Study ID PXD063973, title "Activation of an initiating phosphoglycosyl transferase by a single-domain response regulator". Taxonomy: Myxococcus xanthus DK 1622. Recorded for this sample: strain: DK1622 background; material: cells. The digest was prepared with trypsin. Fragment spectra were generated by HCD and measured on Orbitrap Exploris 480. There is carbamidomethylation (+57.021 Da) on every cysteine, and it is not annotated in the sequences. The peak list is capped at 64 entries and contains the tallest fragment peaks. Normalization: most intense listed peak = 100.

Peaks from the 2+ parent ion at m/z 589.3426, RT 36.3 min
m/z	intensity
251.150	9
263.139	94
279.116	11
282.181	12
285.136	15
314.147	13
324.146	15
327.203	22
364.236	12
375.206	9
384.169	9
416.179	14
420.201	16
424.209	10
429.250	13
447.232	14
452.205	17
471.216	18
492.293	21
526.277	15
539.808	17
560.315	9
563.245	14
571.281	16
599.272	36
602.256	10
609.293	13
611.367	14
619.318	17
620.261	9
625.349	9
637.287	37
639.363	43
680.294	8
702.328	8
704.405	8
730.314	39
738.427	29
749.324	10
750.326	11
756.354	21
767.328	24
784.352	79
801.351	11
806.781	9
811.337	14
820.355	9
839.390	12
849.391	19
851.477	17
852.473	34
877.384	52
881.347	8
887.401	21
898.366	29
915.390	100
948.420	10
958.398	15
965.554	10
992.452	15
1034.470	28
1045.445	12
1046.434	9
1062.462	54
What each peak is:
* 704.405 = y6
* 851.477 = y7 +F
* 327.203 = b3 +LNV
* 852.473 = b7
* 965.554 = b8 +L
Candidate peptides:
- LNVFQIHLPP (toss-up, 55%)